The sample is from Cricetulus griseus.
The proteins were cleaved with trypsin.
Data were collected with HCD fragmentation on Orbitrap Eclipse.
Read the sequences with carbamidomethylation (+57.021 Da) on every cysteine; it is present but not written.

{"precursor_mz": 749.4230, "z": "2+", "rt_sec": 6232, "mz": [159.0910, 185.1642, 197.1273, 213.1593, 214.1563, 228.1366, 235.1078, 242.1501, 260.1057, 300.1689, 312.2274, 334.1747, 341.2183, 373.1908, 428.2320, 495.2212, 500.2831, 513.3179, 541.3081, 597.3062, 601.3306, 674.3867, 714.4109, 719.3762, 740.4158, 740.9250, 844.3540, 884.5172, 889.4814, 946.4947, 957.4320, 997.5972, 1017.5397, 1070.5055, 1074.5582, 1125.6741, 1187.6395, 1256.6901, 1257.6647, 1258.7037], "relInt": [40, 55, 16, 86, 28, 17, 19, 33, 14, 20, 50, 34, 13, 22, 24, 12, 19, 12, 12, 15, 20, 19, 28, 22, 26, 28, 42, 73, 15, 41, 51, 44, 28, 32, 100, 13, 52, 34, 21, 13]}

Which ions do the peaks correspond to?
- 500.2831: y4
- 601.3306: y5
- 714.4109: y6
- 884.5172: y8
- 997.5972: y9
- 1125.6741: y10
- 1256.6901: y11
- 242.1501: b2
- 373.1908: b3
- 597.3062: b5-NH3
- 214.1563: a2
- 740.4158: precursor-H2O 2+
- 740.9250: precursor-NH3 2+

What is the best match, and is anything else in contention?
* QLMQLGLLTPVER | very strong

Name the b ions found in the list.
b2 and b3.

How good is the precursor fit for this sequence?
The calculated m/z equals 749.4265; accordingly, the error equals -4.7 ppm.

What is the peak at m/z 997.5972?
The peak at m/z 997.5972 is y9: the last 9 residues (LGLLTPVER), charge 1+.

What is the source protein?
DENN domain-containing protein 4C isoform X3 (Dennd4c, A0A9J7FFS4), residues 287 to 299 (not unique: other genes encoding it, 4).